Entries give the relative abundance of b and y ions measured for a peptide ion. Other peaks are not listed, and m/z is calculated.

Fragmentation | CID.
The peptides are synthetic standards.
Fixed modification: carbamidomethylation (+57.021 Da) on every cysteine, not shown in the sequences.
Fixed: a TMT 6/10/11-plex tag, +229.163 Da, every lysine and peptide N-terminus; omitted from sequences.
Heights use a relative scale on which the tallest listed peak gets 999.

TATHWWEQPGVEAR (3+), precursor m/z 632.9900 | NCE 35
  1269.62  90 = b8
  1257.60  50 = y10
  1141.56  50 = b7
  1071.52  490 = y9
  1012.52  70 = b6
  885.44  859 = y8
  861.93  30 = b13^2
  826.44  709 = b5
  783.88  20 = y13^2
  761.89  120 = b11^2
  756.40  490 = y7
  748.36  50 = y12^2
  712.35  80 = b10^2
  697.83  30 = y11^2
  683.84  40 = b9^2
  640.36  869 = b4
  635.31  20 = b8^2
  628.34  180 = y6
  571.29  789 = b7^2
  536.26  20 = y9^2
  531.29  140 = y5
  506.76  599 = b6^2
  503.30  350 = b3
  474.27  30 = y4
  443.22  10 = y8^2
  413.72  999 = b5^2
  402.26  70 = b2
  378.70  10 = y7^2
  375.20  90 = y3
  331.22  30 = b1
  320.68  390 = b4^2
  314.67  50 = y6^2
  246.16  360 = y2

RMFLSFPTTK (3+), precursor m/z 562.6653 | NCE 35
  1011.56  330 = b6
  909.52  30 = y6
  864.50  170 = b5
  822.49  50 = y5
  777.46  50 = b4
  675.42  999 = y4
  664.38  60 = b3
  655.86  80 = b9^2
  605.34  160 = b8^2
  578.37  440 = y3
  554.81  100 = b7^2
  517.31  20 = b2
  506.29  569 = b6^2
  477.32  539 = y2
  432.75  300 = b5^2
  411.75  40 = y5^2
  389.24  70 = b4^2
  386.27  20 = b1
  376.28  240 = y1
  338.22  400 = y4^2
  332.69  30 = b3^2
  259.16  20 = b2^2
  193.64  20 = b1^2

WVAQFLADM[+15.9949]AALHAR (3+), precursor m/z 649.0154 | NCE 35
  1562.82  22 = b12
  1160.63  178 = b8
  1084.56  67 = y10
  1045.60  222 = b7
  974.57  400 = b6
  971.47  511 = y9
  900.44  400 = y8
  885.96  311 = b14^2
  861.48  977 = b5
  850.45  289 = b13^2
  785.41  222 = y7
  715.86  355 = y13^2
  714.41  999 = b4
  680.35  22 = y12^2
  638.37  444 = y6
  616.32  133 = y11^2
  586.36  266 = b3
  567.34  577 = y5
  542.78  178 = y10^2
  515.32  155 = b2
  496.30  533 = y4
  486.24  222 = y9^2
  450.72  155 = y8^2
  416.25  67 = b1
  393.21  200 = y7^2
  383.21  444 = y3
  319.69  44 = y6^2
  284.17  22 = y5^2
  248.65  44 = y4^2
  246.16  133 = y2

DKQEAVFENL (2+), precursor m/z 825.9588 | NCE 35
  1405.77  30 = b8
  1306.72  60 = y9
  1276.73  40 = b7
  1129.66  130 = b6
  1030.59  70 = b5
  959.56  50 = b4
  760.41  999 = b9^2
  703.39  559 = b8^2
  702.46  60 = b2
  638.87  260 = b7^2
  565.33  310 = b6^2
  522.26  10 = y4
  515.80  200 = b5^2
  345.20  60 = b1

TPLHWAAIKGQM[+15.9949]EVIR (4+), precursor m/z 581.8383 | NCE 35
  848.43  79 = y7
  823.97  809 = y12^2
  738.96  32 = b9^2
  730.93  999 = y11^2
  717.41  32 = b15^3
  695.41  539 = y10^2
  679.72  111 = b14^3
  678.41  301 = b4
  663.35  285 = y5
  659.89  143 = y9^2
  646.69  63 = b13^3
  633.03  32 = y14^3
  603.68  79 = b12^3
  603.35  95 = y8^2
  595.33  48 = y13^3
  560.33  190 = b8^2
  554.67  79 = b11^3
  549.65  63 = y12^3
  541.35  523 = b3
  516.31  32 = y4
  511.98  48 = b10^3
  503.79  206 = b7^2
  492.97  222 = b9^3
  468.27  412 = b6^2
  463.94  16 = y10^3
  432.75  206 = b5^2
  387.27  32 = y3
  339.71  428 = b4^2
  331.22  32 = b1

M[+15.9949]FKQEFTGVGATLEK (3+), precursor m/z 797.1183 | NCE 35
  1251.71  143 = y10
  1104.65  143 = y9
  1007.54  428 = b14^2
  1003.60  285 = y8
  943.02  143 = b13^2
  933.54  143 = y13^2
  886.48  428 = b12^2
  847.51  999 = y6
  835.95  428 = b11^2
  771.92  571 = b9^2
  722.39  571 = b8^2
  719.45  571 = y4
  693.88  143 = b7^2
  690.88  571 = y11^2
  643.35  285 = b6^2
  618.40  428 = y3
  569.82  143 = b5^2
  505.32  428 = y2
  376.28  285 = y1

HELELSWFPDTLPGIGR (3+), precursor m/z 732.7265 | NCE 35
  1271.66  150 = b8
  1258.66  10 = y11
  1124.59  80 = b7
  1072.58  140 = y10
  1011.53  20 = b16^2
  983.02  230 = b15^2
  938.51  100 = b6
  926.48  450 = b14^2
  925.51  999 = y9
  897.97  10 = b13^2
  851.48  70 = b5
  850.95  80 = y15^2
  849.44  330 = b12^2
  828.46  60 = y8
  794.41  20 = y14^2
  792.90  100 = b11^2
  742.37  20 = b10^2
  738.40  30 = b4
  713.43  70 = y7
  684.86  40 = b9^2
  673.35  20 = y12^2
  636.33  330 = b8^2
  629.83  50 = y11^2
  612.38  50 = y6
  609.36  20 = b3
  562.80  180 = b7^2
  536.79  280 = y10^2
  499.30  410 = y5
  496.27  10 = b2
  469.76  60 = b6^2
  463.26  220 = y9^2
  426.24  40 = b5^2
  402.25  10 = y4
  369.70  20 = b4^2
  345.22  10 = y3
  232.14  30 = y2

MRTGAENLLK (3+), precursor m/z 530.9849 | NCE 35
  1215.67  48 = b9
  1102.59  48 = b8
  1074.64  48 = y8
  989.50  71 = b7
  973.59  71 = y7
  875.46  48 = b6
  845.53  24 = y5
  746.42  48 = b5
  716.49  785 = y4
  675.38  24 = b4
  618.36  119 = b3
  615.87  48 = y9^2
  608.34  333 = b9^2
  602.44  309 = y3
  551.80  476 = b8^2
  537.82  333 = y8^2
  517.31  262 = b2
  495.26  738 = b7^2
  489.36  999 = y2
  487.30  262 = y7^2
  458.79  48 = y6^2
  438.23  476 = b6^2
  423.27  24 = y5^2
  376.28  928 = y1
  373.71  71 = b5^2
  361.21  48 = b1
  259.16  48 = b2^2

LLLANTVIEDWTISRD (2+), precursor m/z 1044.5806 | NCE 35
  1745.91  89 = y15
  1632.82  149 = y14
  1519.74  194 = y13
  1497.85  30 = b11
  1448.70  134 = y12
  1334.66  194 = y11
  1311.77  373 = b10
  1233.61  119 = y10
  1196.75  134 = b9
  1134.54  149 = y9
  1067.70  89 = b8
  1021.46  432 = y8
  978.06  999 = b15^2
  954.62  209 = b7
  892.42  328 = y7
  873.46  75 = y15^2
  855.55  298 = b6
  816.92  104 = y14^2
  777.39  820 = y6
  760.37  45 = y13^2
  754.50  179 = b5
  724.85  164 = y12^2
  667.83  75 = y11^2
  640.46  239 = b4
  617.31  45 = y10^2
  591.31  60 = y5
  569.42  268 = b3
  511.23  30 = y8^2
  490.26  75 = y4
  456.34  239 = b2
  377.18  60 = y3
  343.25  89 = b1